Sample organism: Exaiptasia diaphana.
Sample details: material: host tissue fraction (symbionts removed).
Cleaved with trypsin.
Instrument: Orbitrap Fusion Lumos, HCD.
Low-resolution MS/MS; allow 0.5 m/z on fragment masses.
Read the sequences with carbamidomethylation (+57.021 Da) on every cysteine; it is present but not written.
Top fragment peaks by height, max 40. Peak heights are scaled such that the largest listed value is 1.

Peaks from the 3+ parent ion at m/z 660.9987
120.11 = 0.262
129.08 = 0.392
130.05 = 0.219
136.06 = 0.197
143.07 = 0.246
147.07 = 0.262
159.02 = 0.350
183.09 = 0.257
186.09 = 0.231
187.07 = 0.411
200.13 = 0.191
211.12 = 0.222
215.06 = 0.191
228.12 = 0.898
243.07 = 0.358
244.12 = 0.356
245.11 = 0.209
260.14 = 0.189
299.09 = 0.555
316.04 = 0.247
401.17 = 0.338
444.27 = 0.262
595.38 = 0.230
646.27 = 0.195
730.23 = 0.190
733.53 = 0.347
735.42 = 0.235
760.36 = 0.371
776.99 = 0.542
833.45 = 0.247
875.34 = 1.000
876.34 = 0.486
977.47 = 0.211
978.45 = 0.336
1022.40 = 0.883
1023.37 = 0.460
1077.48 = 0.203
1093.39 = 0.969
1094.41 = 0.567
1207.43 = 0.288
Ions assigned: 776.99 is y13++; 187.07 is b2; 129.08 is y1-H2O; 159.02 is a2; 733.53 is y12++; 120.11 is immonium F; 147.07 is y1; 833.45 is y14++; 316.04 is b3; 595.38 is y10++; 215.06 is b4++
Interpretation: DAELSFESEQNKLEITK
ID confidence: 0.90
Elemental formula: C85H137N21O33
Precursor mass error: +2.8 ppm
Intensity explained: 24%
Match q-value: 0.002